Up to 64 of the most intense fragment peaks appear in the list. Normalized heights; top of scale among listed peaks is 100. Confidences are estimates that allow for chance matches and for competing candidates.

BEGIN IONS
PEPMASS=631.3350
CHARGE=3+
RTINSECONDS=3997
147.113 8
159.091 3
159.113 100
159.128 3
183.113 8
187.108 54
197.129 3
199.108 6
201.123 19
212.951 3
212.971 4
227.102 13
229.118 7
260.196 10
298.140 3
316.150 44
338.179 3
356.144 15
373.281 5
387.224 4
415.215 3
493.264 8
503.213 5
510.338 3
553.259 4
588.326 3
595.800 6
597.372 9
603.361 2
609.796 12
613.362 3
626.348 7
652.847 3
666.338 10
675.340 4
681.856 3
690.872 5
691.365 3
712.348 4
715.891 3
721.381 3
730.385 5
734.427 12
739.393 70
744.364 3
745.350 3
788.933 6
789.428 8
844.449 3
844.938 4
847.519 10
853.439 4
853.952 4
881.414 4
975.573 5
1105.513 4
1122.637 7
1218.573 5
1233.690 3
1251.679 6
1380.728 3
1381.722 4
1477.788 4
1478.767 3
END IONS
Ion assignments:
147.11	y1+ +K
260.20	y2+ +L
373.28	y3+ +L
510.34	y4+ +H
597.37	y5+ +S
734.43	y6+ +H
847.52	y7+ +I
975.57	y8+ +Q
1122.64	y9+ +F
1251.68	y10+ +E
626.35	y10++
1380.73	y11+ +E
690.87	y11++
1477.79	y12+ +P
739.39	y12++
788.93	y13++ +V
853.44	y14++ +E
187.11	b2+ +SV
316.15	b3+ +E
415.22	b4+ +V
1233.69	y10-H2O+
681.86	y11-H2O++
730.39	y12-H2O++
844.45	y14-H2O++
844.94	y14-NH3++
298.14	b3-H2O+
159.11	a2+
387.22	a4+
197.13	VP internal
199.11	PE-CO internal
201.12	VE-CO internal
227.10	PE internal
229.12	VE internal
356.14	PEE internal
503.21	PEEF internal
789.43	y13++ 13C
1381.72	y11+ 13C
Top candidate: SVEVPEEFQIHSHLLK, 99%
Modified residues: none | Formula: C86H134N22O26 | Calculated monoisotopic mass: 1890.9840 Da | Precursor mass error: -0.4 ppm | Explained intensity: 81% | Bonds covered: 14 of 15 | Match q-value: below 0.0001 | Source protein: 2-oxoadipate dehydrogenase complex component E1 (DHTKD1, A0A3Q1M6S6) | Protein positions: 539-554

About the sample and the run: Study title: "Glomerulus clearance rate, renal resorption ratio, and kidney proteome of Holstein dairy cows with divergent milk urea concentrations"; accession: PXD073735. The sample analysed here came from Bos taurus. Conditions of this sample: strain: German Holstein; material: kidney cortex and medulla; medium: total mixed ration, 15% crude protein. Digestion was done with trypsin. Note that the instrument was Q Exactive HF.